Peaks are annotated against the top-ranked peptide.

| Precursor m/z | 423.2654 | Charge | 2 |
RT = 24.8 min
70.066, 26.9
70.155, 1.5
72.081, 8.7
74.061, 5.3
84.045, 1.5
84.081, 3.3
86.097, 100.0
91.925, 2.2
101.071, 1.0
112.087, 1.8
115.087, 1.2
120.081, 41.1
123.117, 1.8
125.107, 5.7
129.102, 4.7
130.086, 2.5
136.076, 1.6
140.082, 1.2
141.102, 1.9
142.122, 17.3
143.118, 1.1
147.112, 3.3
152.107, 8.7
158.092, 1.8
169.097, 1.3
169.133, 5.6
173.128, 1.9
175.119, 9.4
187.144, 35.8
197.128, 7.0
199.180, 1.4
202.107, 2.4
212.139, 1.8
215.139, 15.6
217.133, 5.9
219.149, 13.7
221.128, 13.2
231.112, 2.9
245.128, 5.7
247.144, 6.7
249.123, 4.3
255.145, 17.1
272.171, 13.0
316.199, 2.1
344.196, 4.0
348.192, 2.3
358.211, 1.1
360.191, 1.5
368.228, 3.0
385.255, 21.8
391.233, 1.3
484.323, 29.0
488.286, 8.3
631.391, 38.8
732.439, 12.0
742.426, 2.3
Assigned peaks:
175.119: y1 +R
272.171: y2 +P
385.255: y3 +L
484.323: y4 +V
631.391: y5 +F
316.199: y5^2
732.439: y6 +T
215.139: b2 +LT
158.092: y1-NH3
255.145: y2-NH3
368.228: y3-NH3
358.211: y6-NH3^2
197.128: b2-H2O
344.196: b3-H2O
187.144: a2
219.149: int. FV-CO
221.128: int. TF-CO
231.112: int. TF-H2O
247.144: int. FV
249.123: int. TF
348.192: int. TFV
70.066: imm P
72.081: imm V
74.061: imm T
86.097: imm L/I
112.087: imm R-NH3
120.081: imm F
Putative peptide: LTFVLPR
Assignment confidence: confident, 99%
Alternatives: nothing close
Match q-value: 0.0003
Source protein: 3-dehydroquinate synthase (aroB, A3DDJ2)
Protein positions: 328-334
Organism: Acetivibrio thermocellus
Measured neutral mass: 844.516 Da

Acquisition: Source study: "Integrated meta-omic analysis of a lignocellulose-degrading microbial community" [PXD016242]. The enzyme used for digestion was trypsin. Spectra from Q Exactive, fragmentation method HCD.